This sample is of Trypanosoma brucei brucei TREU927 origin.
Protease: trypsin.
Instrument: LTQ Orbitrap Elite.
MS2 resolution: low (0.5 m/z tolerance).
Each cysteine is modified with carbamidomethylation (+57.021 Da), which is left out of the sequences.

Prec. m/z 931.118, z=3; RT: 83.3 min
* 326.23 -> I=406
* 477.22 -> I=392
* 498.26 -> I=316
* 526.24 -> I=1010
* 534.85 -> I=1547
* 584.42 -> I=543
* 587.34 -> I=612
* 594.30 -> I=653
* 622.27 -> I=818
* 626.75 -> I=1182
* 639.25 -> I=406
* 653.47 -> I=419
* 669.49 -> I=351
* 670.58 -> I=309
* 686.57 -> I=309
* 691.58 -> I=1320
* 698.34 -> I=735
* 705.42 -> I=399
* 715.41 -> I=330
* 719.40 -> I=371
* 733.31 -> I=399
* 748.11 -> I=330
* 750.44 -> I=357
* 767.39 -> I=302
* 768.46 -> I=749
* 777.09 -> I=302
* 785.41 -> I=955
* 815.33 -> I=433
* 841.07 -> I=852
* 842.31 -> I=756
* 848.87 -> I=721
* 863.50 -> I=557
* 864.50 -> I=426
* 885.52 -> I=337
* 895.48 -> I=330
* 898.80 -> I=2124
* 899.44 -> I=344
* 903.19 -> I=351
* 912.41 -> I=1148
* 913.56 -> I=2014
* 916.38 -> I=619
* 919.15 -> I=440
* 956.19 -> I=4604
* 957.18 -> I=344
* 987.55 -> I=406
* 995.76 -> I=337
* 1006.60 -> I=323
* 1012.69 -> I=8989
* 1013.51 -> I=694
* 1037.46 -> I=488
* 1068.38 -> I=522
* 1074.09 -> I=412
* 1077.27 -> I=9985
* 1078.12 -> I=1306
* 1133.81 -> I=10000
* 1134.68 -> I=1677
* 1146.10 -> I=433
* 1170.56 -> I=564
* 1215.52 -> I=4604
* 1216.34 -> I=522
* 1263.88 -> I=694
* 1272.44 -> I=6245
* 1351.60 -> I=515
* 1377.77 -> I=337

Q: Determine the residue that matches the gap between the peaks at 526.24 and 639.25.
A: The observed gap, 113.01, agrees with the residue mass of leucine or isoleucine (L/I), 113.08.

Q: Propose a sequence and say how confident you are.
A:
1. TFNYLELDDWLEAIRPNEAYYR 99%

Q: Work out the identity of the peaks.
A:
m/z 526.24: b4
m/z 534.85: y8 2+
m/z 622.27: b5-NH3
m/z 626.75: y10 2+
m/z 639.25: b5
m/z 691.58: y11 2+
m/z 748.11: y12 2+
m/z 768.46: b6
m/z 815.33: y6
m/z 841.07: y13 2+
m/z 863.50: b7-H2O
m/z 895.48: y7-NH3
m/z 898.80: y14 2+
m/z 912.41: y7
m/z 956.19: y15 2+
m/z 1012.69: y16 2+
m/z 1077.27: y17 2+
m/z 1133.81: y18 2+
m/z 1146.10: b19 2+
m/z 1215.52: y19 2+
m/z 1272.44: y20 2+